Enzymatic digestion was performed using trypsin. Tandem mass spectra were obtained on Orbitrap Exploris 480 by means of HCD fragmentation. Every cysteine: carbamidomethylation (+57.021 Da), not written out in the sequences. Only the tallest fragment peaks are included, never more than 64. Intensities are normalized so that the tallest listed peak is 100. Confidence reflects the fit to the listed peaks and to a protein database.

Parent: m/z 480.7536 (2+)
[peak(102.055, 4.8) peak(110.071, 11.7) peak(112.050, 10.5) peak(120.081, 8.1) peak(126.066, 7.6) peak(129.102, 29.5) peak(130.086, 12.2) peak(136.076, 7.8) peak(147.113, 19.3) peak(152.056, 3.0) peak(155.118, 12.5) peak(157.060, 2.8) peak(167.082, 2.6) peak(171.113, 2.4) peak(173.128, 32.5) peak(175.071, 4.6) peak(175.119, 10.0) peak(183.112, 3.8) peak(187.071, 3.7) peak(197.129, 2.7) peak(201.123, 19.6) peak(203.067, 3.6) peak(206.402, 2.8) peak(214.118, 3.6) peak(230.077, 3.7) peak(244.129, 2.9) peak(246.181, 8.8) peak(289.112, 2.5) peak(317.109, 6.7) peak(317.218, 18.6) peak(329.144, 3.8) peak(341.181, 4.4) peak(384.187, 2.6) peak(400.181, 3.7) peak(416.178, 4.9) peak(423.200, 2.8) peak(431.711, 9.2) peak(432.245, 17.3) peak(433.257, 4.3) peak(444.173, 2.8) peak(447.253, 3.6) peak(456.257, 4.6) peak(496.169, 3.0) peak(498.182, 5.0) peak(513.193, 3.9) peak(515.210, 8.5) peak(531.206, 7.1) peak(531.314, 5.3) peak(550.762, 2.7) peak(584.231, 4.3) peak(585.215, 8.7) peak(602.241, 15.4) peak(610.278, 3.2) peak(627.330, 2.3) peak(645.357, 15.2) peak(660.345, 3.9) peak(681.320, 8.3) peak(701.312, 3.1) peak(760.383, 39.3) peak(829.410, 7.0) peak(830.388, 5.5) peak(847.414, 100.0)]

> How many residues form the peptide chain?
Number of residues: 9.

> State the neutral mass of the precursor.
It is 959.493 Da, since (m/z − 1.00728) × 2 gives that value.

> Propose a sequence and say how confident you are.
  ISDNVDAVK (confidence 99%)

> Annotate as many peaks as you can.
147.113  y1
246.181  y2
317.218  y3
432.245  y4
531.314  y5
645.357  y6
760.383  y7
847.414  y8
201.123  b2
129.102  y1-18
130.086  y1-17
829.410  y8-18
830.388  y8-17
183.112  b2-18
173.128  a2
171.113  int AV
175.071  int SD-28
187.071  int DA
203.067  int SD
214.118  int NV
230.077  int DN
317.109  int SDN
329.144  int DNV
400.181  int NVDA
416.178  int SDNV
444.173  int DNVD

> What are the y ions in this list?
y1, y2, y3, y4, y5, y6, y7 and y8.